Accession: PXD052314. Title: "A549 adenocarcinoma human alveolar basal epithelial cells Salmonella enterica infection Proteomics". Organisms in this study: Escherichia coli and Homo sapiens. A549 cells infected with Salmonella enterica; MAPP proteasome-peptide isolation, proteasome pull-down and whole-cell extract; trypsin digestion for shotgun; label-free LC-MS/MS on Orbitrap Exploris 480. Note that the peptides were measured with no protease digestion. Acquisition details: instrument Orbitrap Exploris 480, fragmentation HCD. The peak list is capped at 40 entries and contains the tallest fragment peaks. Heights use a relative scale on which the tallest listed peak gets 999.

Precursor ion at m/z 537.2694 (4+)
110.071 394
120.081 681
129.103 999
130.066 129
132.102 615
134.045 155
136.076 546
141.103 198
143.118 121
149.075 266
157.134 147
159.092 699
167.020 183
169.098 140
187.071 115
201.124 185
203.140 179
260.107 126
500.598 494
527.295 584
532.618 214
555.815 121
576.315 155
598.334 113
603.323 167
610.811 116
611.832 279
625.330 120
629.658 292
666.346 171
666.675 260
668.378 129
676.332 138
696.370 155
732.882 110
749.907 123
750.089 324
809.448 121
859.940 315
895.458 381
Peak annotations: F immonium = 120.081, y1+ = 132.102, Y immonium = 136.076, W immonium = 159.092, b2+ = 260.107, y15+++ = 629.658, y13++ = 859.940, y14++ = 895.458
Proposed peptide: MQPASAKWYDRRDYVFI
Estimated probability: 90%
Molecular formula: C99H144N26O26S
Theoretical neutral mass: 2145.0466 Da
Explained intensity: 34%
Protein's organism: Homo sapiens